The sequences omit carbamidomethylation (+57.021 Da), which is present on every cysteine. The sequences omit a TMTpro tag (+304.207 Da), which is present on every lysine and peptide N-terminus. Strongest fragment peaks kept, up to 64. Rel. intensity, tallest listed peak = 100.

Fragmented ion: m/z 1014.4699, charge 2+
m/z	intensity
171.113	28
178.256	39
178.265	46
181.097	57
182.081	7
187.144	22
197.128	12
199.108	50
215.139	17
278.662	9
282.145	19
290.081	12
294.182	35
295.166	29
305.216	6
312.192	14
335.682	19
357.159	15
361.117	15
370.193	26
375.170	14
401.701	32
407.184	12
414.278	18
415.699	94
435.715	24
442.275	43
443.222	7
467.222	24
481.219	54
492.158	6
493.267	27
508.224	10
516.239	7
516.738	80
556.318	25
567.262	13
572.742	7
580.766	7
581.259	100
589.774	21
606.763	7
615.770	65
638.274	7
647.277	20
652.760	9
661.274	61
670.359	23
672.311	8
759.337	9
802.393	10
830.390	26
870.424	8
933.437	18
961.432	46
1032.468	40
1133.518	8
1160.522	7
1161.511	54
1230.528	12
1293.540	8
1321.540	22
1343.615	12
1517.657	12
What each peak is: 182.081 is y(1) +Y; 295.166 is y(2) +I; 493.267 is y(4) +PT; 442.275 is b(1) +H; 556.318 is b(2) +N; 670.359 is b(3) +N; 830.390 is b(4) +C; 961.432 is b(5) +M; 1032.468 is b(6) +A; 1161.511 is b(7) +E; 581.259 is b(7)++; 1321.540 is b(8) +C; 661.274 is b(8)++; 572.742 is b(7)-NH3++; 652.760 is b(8)-NH3++; 1517.657 is b(10)-H2O; 759.337 is b(10)-H2O++; 414.278 is a(1); 802.393 is a(4); 933.437 is a(5); 1133.518 is a(7); 1293.540 is a(8); 294.182 is internal LTP-H2O; 312.192 is internal LTP; 357.159 is internal CLT-H2O; 361.117 is internal AEC; 375.170 is internal CLT; 492.158 is internal CMAE; 305.216 is whole tag
Proposed sequence: HNNCMAECLTPTIY (prob. 0.99)
Formula: C79[13C]7H135N21[15N]2O27S3 | Monoisotopic mass: 2026.9235 Da | Share of listed intensity explained: 45% | Backbone bonds with an ion: 11 of 13 | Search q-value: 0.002 | From protein: Creatine kinase S-type, mitochondrial (Ckmt2, Q6P8J7) | Protein positions: 60-73 | Species: Mus musculus | Cleavage: one end was not made by the enzyme

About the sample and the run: This sample is of Mus musculus origin. Sample conditions: material: heart. Protein cleavage by trypsin. Acquired on Orbitrap Fusion Lumos with HCD.